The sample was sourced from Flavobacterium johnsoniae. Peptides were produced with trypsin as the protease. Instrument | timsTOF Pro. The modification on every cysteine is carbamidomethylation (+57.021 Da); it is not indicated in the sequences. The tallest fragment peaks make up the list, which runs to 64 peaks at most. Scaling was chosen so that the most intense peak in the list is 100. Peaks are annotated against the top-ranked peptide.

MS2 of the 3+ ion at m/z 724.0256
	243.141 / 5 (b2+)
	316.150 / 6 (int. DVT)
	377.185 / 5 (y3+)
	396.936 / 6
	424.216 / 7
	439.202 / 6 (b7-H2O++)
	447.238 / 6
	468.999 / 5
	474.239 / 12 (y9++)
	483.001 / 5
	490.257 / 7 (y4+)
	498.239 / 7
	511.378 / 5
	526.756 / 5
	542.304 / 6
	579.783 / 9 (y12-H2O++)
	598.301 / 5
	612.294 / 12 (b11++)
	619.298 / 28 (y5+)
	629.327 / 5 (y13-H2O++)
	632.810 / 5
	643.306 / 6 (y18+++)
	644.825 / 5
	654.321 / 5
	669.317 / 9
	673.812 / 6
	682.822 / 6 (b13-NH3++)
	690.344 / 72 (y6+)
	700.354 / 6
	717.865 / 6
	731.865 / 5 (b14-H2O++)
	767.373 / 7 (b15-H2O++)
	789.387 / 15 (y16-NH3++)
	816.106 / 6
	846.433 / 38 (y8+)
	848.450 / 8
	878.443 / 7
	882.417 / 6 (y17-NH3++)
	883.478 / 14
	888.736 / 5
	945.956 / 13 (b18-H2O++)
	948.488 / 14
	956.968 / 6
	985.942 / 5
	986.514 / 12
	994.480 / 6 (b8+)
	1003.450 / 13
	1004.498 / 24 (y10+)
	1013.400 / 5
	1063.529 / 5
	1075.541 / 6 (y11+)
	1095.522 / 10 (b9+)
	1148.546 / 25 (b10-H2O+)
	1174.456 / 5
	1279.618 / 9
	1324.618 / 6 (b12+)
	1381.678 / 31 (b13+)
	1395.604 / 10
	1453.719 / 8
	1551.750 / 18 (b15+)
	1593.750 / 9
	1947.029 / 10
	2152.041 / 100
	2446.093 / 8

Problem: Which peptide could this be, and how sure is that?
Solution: KNFWFGDVTAGTGVAELDSR
How sure: 99%